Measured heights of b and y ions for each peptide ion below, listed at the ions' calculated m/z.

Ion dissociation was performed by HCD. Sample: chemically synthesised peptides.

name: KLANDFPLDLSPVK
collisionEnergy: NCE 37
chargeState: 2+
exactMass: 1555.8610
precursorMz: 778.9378
mz: [147.1128, 242.1863, 246.1812, 313.2234, 343.2340, 393.7109, 427.2664, 430.2660, 434.7606, 507.7664, 542.2933, 543.3501, 607.8244, 656.3508, 658.3770, 689.3617, 771.4611, 868.5139, 899.4985, 1014.5255, 1015.5823, 1127.6095, 1130.6093, 1214.6416, 1244.6521, 1315.6892, 1410.7627, 1428.7733]
relInt: [39, 9, 15, 11, 100, 2, 3, 49, 3, 3, 12, 30, 1, 2, 14, 25, 5, 56, 7, 23, 31, 3, 8, 8, 7, 20, 1, 7]
ion: ["y1", "b2", "y2", "b3", "y3", "b7++", "b4", "y4", "y8++", "b9++", "b5", "y5", "b11++", "b12++", "y6", "b6", "y7", "y8", "b8", "b9", "y9", "b10", "y10", "b11", "y11", "y12", "b13", "y13"]

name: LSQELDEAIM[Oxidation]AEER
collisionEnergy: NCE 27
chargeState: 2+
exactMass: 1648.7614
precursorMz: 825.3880
mz: [175.1190, 201.1234, 304.1616, 329.1819, 433.2041, 458.2245, 504.2412, 571.3086, 651.2767, 686.3356, 725.3300, 764.3607, 768.8459, 815.3781, 835.3978, 886.4153, 964.4404, 1079.4674, 1192.5514, 1217.5718, 1321.5940, 1449.6526]
relInt: [8, 8, 13, 9, 13, 43, 27, 10, 48, 9, 10, 40, 5, 5, 48, 7, 35, 100, 55, 3, 50, 5]
ion: ["y1", "b2", "y2", "b3", "y3", "b4", "y4", "b5", "y5", "b6", "y12++", "y6", "y13++", "b7", "y7", "b8", "y8", "y9", "y10", "b11", "y11", "y12"]

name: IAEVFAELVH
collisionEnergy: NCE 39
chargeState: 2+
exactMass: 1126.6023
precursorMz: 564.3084
mz: [156.0768, 185.1284, 255.1452, 314.1711, 368.2292, 413.2395, 497.2718, 560.3079, 568.3090, 715.3774, 760.3876, 814.4457, 943.4883, 1014.5255]
relInt: [100, 86, 40, 50, 13, 6, 7, 6, 10, 9, 1, 3, 2, 2]
ion: ["y1", "b2", "y2", "b3", "y3", "b4", "y4", "b5", "y5", "y6", "b7", "y7", "y8", "y9"]

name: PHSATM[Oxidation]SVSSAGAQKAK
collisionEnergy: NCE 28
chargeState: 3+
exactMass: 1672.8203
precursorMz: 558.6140
mz: [147.1128, 218.1499, 235.1190, 301.6847, 321.1392, 322.1510, 337.2032, 346.2449, 364.6552, 380.7192, 414.1895, 424.2352, 457.7055, 474.3035, 494.2358, 501.2215, 545.3406, 602.3621, 641.2712, 673.3992, 676.8456, 720.3616, 728.3032, 760.4312, 764.3646, 788.8911, 827.3716, 847.4632, 914.4036, 1033.5636]
relInt: [6, 3, 46, 3, 4, 2, 12, 2, 17, 15, 11, 32, 17, 2, 3, 3, 3, 52, 10, 21, 7, 67, 26, 31, 12, 9, 13, 100, 7, 2]
ion: ["y1", "y2", "b2", "y6++", "b6++", "b3", "y7++", "y3", "b7++", "y8++", "b8++", "y9++", "b9++", "y4", "b5", "b10++", "y5", "y6", "b6", "y7", "y14++", "y15++", "b7", "y8", "b16++", "y16++", "b8", "y9", "b9", "y11"]

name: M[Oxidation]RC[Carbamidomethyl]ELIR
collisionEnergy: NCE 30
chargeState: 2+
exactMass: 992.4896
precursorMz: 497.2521
mz: [175.1190, 288.2030, 297.1122, 304.1438, 345.6838, 353.6542, 401.2871, 423.7343, 530.3297, 593.2170, 690.3604, 706.3011, 819.3851]
relInt: [100, 10, 2, 2, 2, 10, 32, 11, 14, 24, 43, 35, 37]
ion: ["y1", "y2", "b4++", "b2", "y5++", "b5++", "y3", "y6++", "y4", "b4", "y5", "b5", "b6"]

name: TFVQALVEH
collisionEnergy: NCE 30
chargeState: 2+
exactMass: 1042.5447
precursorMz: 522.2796
mz: [156.0768, 249.1234, 285.1194, 348.1918, 348.6874, 384.1878, 398.2216, 497.2718, 547.2875, 568.3090, 660.3715, 696.3675, 795.4359, 942.5043]
relInt: [20, 100, 19, 12, 4, 18, 11, 19, 3, 45, 5, 42, 79, 3]
ion: ["y1", "b2", "y2", "b3", "y6++", "y3", "y7++", "y4", "b5", "y5", "b6", "y6", "y7", "y8"]

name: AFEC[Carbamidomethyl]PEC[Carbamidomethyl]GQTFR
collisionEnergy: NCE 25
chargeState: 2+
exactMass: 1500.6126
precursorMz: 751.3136
mz: [175.1190, 219.1128, 322.1874, 348.1554, 423.2350, 497.7242, 508.1860, 551.2936, 577.7395, 608.3151, 642.2608, 715.7950, 734.2814, 768.3458, 894.3121, 897.3883, 994.4411, 1079.3921, 1154.4717, 1283.5143]
relInt: [2, 22, 3, 16, 5, 23, 12, 2, 36, 9, 10, 4, 2, 10, 1, 4, 100, 1, 23, 12]
ion: ["y1", "b2", "y2", "b3", "y3", "y8++", "b4", "y4", "y9++", "y5", "y10++", "y11++", "b6", "y6", "b7", "y7", "y8", "b9", "y9", "y10"]

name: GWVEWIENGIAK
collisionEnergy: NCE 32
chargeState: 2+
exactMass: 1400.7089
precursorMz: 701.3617
mz: [147.1128, 218.1499, 244.1080, 343.1765, 388.2554, 472.2191, 502.2984, 631.3409, 658.2984, 744.4250, 930.5043, 1059.5470, 1158.6154]
relInt: [8, 11, 100, 17, 11, 8, 14, 30, 2, 38, 46, 47, 16]
ion: ["y1", "y2", "b2", "b3", "y4", "b4", "y5", "y6", "b5", "y7", "y8", "y9", "y10"]

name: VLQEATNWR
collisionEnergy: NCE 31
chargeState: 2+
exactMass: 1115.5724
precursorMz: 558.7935
mz: [175.1190, 213.1598, 288.6481, 324.1666, 341.2183, 361.1983, 452.7172, 470.2609, 475.2412, 509.2592, 576.2889, 647.3260, 776.3686, 904.4272, 1017.5112]
relInt: [13, 33, 2, 4, 11, 14, 9, 4, 20, 4, 39, 65, 97, 100, 9]
ion: ["y1", "b2", "y4++", "y5++", "b3", "y2", "y7++", "b4", "y3", "y8++", "y4", "y5", "y6", "y7", "y8"]

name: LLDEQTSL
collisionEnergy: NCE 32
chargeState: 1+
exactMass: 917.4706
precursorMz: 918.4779
mz: [219.1339, 227.1754, 320.1816, 342.2024, 448.2402, 471.2449, 599.3035, 700.3512, 787.3832]
relInt: [27, 57, 12, 100, 20, 64, 31, 22, 14]
ion: ["y2", "b2", "y3", "b3", "y4", "b4", "b5", "b6", "b7"]

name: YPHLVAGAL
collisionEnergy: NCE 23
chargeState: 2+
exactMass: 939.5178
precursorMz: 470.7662
mz: [132.1019, 203.1390, 260.1605, 331.1976, 369.7003, 398.1823, 405.2189, 511.2664, 610.3348, 681.3719, 738.3933, 777.4617, 809.4304]
relInt: [66, 16, 5, 7, 3, 1, 14, 4, 13, 15, 29, 2, 100]
ion: ["y1", "y2", "y3", "y4", "b7++", "b3", "b8++", "b4", "b5", "b6", "b7", "y8", "b8"]